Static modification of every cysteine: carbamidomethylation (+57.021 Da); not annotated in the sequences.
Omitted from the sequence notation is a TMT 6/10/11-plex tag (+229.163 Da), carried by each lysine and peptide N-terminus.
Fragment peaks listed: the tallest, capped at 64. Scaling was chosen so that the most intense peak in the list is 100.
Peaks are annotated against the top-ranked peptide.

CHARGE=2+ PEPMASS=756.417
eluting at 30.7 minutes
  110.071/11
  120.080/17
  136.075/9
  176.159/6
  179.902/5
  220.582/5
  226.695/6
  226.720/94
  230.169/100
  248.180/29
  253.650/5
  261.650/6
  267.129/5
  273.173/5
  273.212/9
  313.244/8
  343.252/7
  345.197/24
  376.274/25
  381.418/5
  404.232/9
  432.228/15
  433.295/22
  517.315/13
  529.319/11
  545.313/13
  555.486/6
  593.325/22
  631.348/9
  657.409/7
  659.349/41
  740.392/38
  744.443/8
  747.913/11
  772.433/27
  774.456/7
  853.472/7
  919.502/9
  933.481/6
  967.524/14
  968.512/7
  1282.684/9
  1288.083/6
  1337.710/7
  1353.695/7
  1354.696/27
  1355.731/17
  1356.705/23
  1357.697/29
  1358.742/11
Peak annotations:
ion	m/z
cleaved tag	230.169
b4	659.349
y4	740.392
b5	772.433
y1	376.274
b1	345.197
y2	433.295
y3	593.325
immonium F	120.080
b2	432.228
y6	967.524
a3	517.315
b3	545.313
precursor-NH3^2	747.913
b6	919.502
a2	404.232
a4	631.348
a5	744.443
y6 13C	968.512
y5	853.472
Candidates, best first:
- DSLNLFCGK: very high, 99%
Mods: only the fixed ones
Elemental formula: C61[13C]8H112N14[15N]2O19S
Calculated monoisotopic mass: 1510.8219 Da
Explained intensity: 52%
Backbone bonds with an ion: 8 of 8
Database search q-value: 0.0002
Observed mass: 1510.819 Da
Order taken from the database: none

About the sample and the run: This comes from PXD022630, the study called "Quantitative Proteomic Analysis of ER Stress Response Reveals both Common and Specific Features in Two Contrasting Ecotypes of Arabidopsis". Organism of origin: Arabidopsis thaliana. The study compares the proteome response to endoplasmic reticulum stress, induced by tunicamycin, in seedlings of two Arabidopsis ecotypes (Col and Ler) differing in stress sensitivity, with a bzip28 bzip60 double mutant in the Col background as a further control. Untreated and treated seedlings were analysed in three biological replicates using TMT isobaric labelling, so each run holds a mix of conditions. The proteins were cleaved with trypsin. Instrument and fragmentation method: Q Exactive, HCD.